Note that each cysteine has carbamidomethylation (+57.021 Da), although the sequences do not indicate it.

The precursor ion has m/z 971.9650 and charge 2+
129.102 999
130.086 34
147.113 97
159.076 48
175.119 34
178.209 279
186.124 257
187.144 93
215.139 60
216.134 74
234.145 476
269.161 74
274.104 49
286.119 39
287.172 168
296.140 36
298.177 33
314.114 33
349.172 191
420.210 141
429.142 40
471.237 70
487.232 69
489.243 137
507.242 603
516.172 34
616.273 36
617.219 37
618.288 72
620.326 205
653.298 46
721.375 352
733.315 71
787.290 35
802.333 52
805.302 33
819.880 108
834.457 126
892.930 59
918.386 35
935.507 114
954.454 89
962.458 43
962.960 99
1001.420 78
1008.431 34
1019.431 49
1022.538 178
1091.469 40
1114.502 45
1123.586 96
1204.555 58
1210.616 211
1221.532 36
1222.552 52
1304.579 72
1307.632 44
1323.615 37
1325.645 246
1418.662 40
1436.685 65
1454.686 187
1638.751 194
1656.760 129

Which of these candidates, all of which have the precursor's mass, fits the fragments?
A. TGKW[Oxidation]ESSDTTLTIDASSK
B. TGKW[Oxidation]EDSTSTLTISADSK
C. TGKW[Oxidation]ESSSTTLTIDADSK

Pick B, TGKW[Oxidation]EDSTSTLTISADSK.

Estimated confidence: very strong, 99%
Matched peaks: 129.102: y1-H2O, 130.086: y1-NH3, 147.113: y1, 159.076: b2, 186.124: int(GK), 187.144: int(TL-CO), 215.139: int(TL), 216.134: y2-H2O, 234.145: y2, 269.161: b3-H2O, 274.104: int(SAD), 287.172: b3, 349.172: y3, 420.210: y4, 471.237: b4-H2O, 489.243: b4, 507.242: y5, 618.288: b5, 620.326: y6, 653.298: b12-H2O++, 721.375: y7, 733.315: b6, 802.333: b7-H2O, 819.880: y15-H2O++, 834.457: y8, 892.930: y16++, 935.507: y9, 962.960: prec-H2O++, 1008.431: b9, 1022.538: y10, 1091.469: b10-H2O, 1123.586: y11, 1204.555: b11-H2O, 1210.616: y12, 1222.552: b11, 1307.632: y13-H2O, 1323.615: b12, 1325.645: y13, 1436.685: b13, 1454.686: y14, 1638.751: y15-H2O, 1656.760: y15